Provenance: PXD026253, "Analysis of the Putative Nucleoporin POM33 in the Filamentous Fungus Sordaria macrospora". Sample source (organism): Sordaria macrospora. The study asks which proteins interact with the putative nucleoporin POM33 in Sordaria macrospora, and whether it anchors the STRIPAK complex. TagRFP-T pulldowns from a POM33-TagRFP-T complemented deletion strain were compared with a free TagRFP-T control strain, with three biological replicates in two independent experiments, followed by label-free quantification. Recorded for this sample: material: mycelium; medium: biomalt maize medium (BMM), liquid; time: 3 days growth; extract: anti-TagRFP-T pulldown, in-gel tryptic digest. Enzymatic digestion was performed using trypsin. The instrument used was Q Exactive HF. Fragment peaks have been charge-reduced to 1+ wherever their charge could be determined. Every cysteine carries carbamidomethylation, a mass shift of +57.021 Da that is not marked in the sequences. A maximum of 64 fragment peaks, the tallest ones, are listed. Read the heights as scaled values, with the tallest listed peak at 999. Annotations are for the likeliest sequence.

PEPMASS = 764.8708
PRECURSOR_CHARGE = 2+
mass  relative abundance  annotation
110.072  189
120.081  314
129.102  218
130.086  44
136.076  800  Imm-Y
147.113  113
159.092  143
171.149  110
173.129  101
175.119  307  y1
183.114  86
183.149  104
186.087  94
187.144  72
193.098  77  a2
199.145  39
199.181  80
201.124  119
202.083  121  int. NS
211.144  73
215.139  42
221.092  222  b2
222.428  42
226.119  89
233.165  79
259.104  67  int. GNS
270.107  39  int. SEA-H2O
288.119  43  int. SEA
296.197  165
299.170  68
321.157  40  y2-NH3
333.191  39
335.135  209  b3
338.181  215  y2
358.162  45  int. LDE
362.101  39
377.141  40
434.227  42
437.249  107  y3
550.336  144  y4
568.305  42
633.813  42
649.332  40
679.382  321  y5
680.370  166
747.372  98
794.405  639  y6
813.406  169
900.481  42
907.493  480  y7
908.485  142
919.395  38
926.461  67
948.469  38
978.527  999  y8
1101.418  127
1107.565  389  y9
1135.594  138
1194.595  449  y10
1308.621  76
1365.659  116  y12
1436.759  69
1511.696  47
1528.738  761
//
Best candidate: YGNSEALDELVYR, probability 0.99
PTMs: none | Formula: C67H101N17O24 | Calculated mass: 1527.7205 Da | Precursor mass error: +4.3 ppm | Matched intensity: 56% | Bond coverage: 12 of 12 | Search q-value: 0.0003 | From protein: SEC7 domain-containing protein (SMACR_03809, A0A8S9A345) | Position in protein: 940-952 | Protein's organism: Sordaria macrospora | Precursor neutral mass: 1527.727 Da | Order taken from the database: none